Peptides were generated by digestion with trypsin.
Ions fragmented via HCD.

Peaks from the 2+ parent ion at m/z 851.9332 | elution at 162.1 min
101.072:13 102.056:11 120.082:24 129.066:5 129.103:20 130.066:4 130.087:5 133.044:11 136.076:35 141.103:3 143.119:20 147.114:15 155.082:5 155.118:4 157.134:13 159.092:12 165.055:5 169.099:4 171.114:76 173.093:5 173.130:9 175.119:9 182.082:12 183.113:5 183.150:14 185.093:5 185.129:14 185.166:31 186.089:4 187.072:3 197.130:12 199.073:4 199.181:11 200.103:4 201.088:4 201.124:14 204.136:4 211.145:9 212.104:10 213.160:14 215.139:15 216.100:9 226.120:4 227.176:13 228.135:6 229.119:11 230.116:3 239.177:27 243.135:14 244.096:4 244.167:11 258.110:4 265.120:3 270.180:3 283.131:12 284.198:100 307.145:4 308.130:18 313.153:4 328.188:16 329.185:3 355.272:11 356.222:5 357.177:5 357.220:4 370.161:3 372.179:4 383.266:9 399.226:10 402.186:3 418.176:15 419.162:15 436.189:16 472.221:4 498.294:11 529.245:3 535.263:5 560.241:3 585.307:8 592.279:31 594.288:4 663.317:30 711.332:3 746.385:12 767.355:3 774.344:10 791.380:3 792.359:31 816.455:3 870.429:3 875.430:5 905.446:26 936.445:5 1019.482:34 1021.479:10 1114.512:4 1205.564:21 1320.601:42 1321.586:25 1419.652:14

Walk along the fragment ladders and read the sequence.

Precursor m/z 851.9332 at 2+ works out to 1701.852 Da neutral mass.

Reading the y ions from the C-terminus, with water plus a proton (19.018) as the start:
y1 147.114: +128.096 = K
y2 307.145: +160.031 = C(+57.02)
y3 436.189: +129.044 = perhaps E
y4 535.263: +99.074 = V
y5 592.279: +57.016 = G
y6 663.317: +71.038 = A
y7 792.359: +129.042 = E
y8 905.446: +113.087 = L/I
y9 1019.482: +114.036 = N
y10 1205.564: +186.082 = W
y11 1320.601: +115.037 = D
y12 1419.652: +99.051 = V
Mass difference, last y ion to MH+: 283.21 = a gap, not read here

The b series goes from the N-terminus, and its starting value is a proton (1.007):
b2 171.114: +170.107 = a gap that fits A + V, or G + L/I (order open)
b3 284.198: +113.084 = L/I
b4 383.266: +99.068 = V
b5 498.294: +115.028 = D

Result: <170.107>LVDWNLEAGV<129.044>C[+57.0215]K, incomplete where a mass is shown. Each L may be isoleucine.

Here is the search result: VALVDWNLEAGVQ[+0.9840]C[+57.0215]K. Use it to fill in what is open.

Gap 170.107 -> VA (170.106)
Gap 129.044 -> Q[+0.9840] (129.043)
Its calculated mass is 1701.840 Da, and the precursor gives 1701.852.

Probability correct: 99%
What each peak is: 101.072 is internal-AG-CO; 102.056 is Imm-E; 129.066 is internal-AG; 129.103 is y(1)-H2O; 130.087 is y(1)-NH3; 133.044 is Imm-C(cam); 143.119 is a(2); 147.114 is y(1); 157.134 is internal-AL-CO; 159.092 is Imm-W; 171.114 is b(2); 173.093 is internal-EA-CO; 185.129 is internal-AL; 185.166 is internal-LV-CO; 201.088 is internal-EA; 201.124 is internal-VQ[+0.9840]-CO; 213.160 is internal-LV; 215.139 is internal-LE-CO; 228.135 is internal-NL; 229.119 is internal-VQ[+0.9840]; 243.135 is internal-LE; 258.110 is internal-EAG; 284.198 is b(3); 307.145 is y(2); 328.188 is internal-LVD; 355.272 is a(4); 357.177 is internal-NLE; 383.266 is b(4); 399.226 is internal-ALVD; 418.176 is y(3)-H2O; 419.162 is y(3)-NH3; 436.189 is y(3); 498.294 is b(5); 529.245 is internal-DWNL; 535.263 is y(4); 592.279 is y(5); 594.288 is y(10)-H2O++; 663.317 is y(6); 774.344 is y(7)-H2O; 792.359 is y(7); 905.446 is y(8); 1019.482 is y(9); 1205.564 is y(10); 1320.601 is y(11); 1419.652 is y(12)